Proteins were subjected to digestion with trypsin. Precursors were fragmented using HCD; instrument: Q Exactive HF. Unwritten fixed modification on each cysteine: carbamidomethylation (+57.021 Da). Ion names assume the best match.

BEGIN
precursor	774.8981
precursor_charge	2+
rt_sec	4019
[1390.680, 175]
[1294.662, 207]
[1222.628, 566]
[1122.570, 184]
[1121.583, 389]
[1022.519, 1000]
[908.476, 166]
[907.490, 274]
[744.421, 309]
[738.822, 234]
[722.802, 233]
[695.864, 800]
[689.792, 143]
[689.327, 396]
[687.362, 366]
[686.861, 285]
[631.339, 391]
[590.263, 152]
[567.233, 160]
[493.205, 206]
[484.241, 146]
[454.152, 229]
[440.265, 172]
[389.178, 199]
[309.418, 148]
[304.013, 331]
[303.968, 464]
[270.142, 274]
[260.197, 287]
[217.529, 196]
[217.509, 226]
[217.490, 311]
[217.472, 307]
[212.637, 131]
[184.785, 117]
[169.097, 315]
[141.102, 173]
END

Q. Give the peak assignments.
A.
y2 +LK: 260.20
y6: 631.34
y7 +L: 744.42
y8 +Y: 907.49
y9 +D: 1022.52
y10 +V: 1121.58
y11 +T: 1222.63
y13²⁺ +PA: 695.86
y13-H2O²⁺: 686.86
AP-CO internal: 141.10
AP internal: 169.10
PAT internal: 270.14
PATVD internal: 484.24
y13-H2O²⁺ M+1: 687.36

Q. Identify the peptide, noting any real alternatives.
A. SAPATVDYLANADLK
Confidence: almost certain, 99%
Next best: none close

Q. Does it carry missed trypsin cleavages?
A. Zero.

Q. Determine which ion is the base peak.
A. m/z 1022.519 is due to y9, that is, the last 9 residues (DYLANADLK), charge 1+.

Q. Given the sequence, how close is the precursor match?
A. Calculated m/z: 774.8988; error: -1.0 ppm.